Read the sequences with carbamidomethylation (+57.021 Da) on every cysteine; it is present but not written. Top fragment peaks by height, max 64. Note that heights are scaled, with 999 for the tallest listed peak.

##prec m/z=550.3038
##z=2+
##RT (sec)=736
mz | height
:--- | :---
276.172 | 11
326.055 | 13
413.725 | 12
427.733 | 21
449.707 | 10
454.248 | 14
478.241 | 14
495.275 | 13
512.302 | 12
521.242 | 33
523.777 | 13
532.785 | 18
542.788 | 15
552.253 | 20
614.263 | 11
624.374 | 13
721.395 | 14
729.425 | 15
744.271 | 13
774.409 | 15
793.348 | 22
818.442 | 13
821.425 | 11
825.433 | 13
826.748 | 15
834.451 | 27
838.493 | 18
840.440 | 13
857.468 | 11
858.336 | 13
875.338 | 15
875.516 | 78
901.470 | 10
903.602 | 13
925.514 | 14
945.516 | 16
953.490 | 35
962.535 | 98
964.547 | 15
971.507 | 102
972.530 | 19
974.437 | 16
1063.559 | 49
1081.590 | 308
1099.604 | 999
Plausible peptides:
#1 HSSFRPLQK | good
Mass error: -0.3 ppm
Backbone bonds with an ion: 4 of 8
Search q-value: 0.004
Source protein: ATP-dependent DNA helicase RecQ (SAMN05444388_103119, A0A1M5KKP0)
Protein's organism: Flavobacterium johnsoniae
Residues the ladder does not order: S3-L7
Interpreted peaks: 624.374 [y5-NH3] | 825.433 [b7] | 875.516 [y7] | 945.516 [y8-NH3] | 953.490 [b8] | 962.535 [y8] | 1099.604 [parent]

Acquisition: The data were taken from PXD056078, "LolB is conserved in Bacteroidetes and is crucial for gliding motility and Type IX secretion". Species: Flavobacterium johnsoniae. Digestion of the proteins employed trypsin. MS used: timsTOF Pro.